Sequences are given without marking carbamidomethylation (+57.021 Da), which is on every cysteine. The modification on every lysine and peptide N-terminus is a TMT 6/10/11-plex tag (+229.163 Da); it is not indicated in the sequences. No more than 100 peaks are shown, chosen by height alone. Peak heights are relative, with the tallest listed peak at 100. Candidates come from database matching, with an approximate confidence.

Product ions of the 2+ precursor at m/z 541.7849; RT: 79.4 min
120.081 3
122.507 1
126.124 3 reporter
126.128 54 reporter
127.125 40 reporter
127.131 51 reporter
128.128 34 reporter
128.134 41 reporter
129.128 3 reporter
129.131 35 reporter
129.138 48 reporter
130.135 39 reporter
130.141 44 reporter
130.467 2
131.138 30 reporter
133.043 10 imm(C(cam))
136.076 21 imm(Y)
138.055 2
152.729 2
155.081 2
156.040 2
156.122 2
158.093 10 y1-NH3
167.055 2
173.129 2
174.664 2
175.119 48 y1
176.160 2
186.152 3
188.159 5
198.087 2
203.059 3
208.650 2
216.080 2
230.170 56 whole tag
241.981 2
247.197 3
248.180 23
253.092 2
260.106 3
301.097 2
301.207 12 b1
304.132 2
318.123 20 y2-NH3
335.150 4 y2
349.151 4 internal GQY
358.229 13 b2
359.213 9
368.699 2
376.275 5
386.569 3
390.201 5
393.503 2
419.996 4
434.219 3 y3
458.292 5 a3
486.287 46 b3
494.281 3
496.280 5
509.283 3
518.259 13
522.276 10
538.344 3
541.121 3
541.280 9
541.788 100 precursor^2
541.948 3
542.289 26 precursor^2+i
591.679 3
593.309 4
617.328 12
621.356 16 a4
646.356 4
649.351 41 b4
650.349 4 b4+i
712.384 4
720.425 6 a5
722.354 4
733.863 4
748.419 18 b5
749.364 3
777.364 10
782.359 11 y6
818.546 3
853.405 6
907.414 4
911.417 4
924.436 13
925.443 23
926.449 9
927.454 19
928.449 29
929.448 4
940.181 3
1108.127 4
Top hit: AGQYVCR [0.98]
Chemical formula: C43[13C]4H76N13[15N]O13S | Theoretical neutral mass: 1081.5542 Da | Share of listed intensity explained: 73% | Protein match: Basement membrane-specific heparan sulfate proteoglycan core protein (HSPG2, P98160) | Residues: 2306-2312 | Peptide ends: one end was not made by the enzyme

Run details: The origin of the sample is Homo sapiens. The sample: material: lung tissue; clinical group: never-smoker lung adenocarcinoma without EGFR or ALK alteration; extract: tryptic peptides, high-pH reversed-phase fraction, global proteome; fraction: 10. The enzyme used for digestion was trypsin. Fragmentation by HCD; spectra measured on Q Exactive.